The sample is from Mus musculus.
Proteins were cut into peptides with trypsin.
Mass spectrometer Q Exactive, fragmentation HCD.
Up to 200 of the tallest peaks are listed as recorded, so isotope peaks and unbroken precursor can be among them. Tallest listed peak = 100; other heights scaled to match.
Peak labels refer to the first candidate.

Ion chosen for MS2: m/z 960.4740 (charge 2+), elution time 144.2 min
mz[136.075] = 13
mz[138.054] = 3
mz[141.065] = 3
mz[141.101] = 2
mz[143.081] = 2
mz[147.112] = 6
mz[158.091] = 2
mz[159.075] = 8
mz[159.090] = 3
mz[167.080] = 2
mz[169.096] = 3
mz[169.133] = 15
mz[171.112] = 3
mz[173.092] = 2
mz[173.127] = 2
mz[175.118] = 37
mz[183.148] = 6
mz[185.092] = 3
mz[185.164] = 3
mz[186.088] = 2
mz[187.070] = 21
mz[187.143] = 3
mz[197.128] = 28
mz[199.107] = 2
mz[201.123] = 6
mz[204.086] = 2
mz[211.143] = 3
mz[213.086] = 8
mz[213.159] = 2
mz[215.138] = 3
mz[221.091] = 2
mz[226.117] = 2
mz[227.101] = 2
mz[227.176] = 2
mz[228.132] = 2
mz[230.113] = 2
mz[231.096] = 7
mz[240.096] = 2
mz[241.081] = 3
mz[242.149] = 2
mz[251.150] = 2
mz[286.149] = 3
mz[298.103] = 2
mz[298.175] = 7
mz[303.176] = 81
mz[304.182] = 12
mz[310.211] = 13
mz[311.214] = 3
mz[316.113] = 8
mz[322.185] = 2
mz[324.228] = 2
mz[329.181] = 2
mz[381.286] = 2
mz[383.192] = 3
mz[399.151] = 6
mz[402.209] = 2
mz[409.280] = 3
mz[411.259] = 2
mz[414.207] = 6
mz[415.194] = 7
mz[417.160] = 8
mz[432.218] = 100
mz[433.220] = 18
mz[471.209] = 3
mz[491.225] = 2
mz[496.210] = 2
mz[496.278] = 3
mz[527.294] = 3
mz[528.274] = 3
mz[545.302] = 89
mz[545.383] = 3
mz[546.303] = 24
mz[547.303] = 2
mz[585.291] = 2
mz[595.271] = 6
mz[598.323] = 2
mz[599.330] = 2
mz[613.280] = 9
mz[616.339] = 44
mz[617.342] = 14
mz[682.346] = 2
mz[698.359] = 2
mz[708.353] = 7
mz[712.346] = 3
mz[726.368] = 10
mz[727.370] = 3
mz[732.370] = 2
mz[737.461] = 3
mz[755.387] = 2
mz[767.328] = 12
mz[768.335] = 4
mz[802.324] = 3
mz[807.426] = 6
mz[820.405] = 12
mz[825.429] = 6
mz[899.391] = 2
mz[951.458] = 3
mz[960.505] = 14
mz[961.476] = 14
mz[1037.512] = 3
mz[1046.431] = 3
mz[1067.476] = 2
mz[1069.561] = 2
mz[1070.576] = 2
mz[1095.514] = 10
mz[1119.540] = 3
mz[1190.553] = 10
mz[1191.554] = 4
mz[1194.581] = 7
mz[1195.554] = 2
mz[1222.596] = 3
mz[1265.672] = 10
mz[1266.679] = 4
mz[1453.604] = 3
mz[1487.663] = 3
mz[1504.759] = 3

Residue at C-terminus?
It is arginine (R).

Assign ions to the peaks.
175.118 (y1) | 303.176 (y2) | 432.218 (y3) | 545.302 (y4) | 616.339 (y5) | 767.328 (y6) | 951.458 (y8) | 1095.514 (y10) | 1194.581 (y11) | 187.070 (b2) | 316.113 (b3) | 417.160 (b4) | 613.280 (b6) | 726.368 (b7) | 825.429 (b8) | 158.091 (y1-NH3) | 286.149 (y2-NH3) | 414.207 (y3-H2O) | 415.194 (y3-NH3) | 527.294 (y4-H2O) | 528.274 (y4-NH3) | 598.323 (y5-H2O) | 298.103 (b3-H2O) | 399.151 (b4-H2O) | 595.271 (b6-H2O) | 708.353 (b7-H2O) | 807.426 (b8-H2O) | 159.075 (a2) | 169.133 (int(PV-CO)) | 171.112 (int(TP-CO)) | 185.164 (int(VI-CO)) | 197.128 (int(PV)) | 199.107 (int(TP)) | 213.086 (int(ET-H2O)) | 213.159 (int(VI)) | 231.096 (int(ET)) | 298.175 (int(TPV)) | 310.211 (int(PVI)) | 329.181 (int(GSAL)) | 409.280 (int(PVIV)) | 411.259 (int(TPVI)) | 304.182 (y2 13C) | 311.214 (int(PVI) 13C) | 433.220 (y3 13C) | 546.303 (y4 13C) | 547.303 (y4 13C2) | 617.342 (y5 13C) | 727.370 (b7 13C) | 768.335 (y6 13C)

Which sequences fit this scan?
GEETPVIVGSALC(triox)ALEQR, probability 90%

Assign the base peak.
m/z 432.218 corresponds to y3, i.e. the last 3 residues (EQR), charge 1+.

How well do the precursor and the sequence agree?
The mass error is +1.5 ppm, as the calculated m/z is 960.4726.

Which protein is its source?
Elongation factor Tu, mitochondrial (Tufm, Q8BFR5), residues 210 to 227.

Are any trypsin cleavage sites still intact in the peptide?
Count: 0.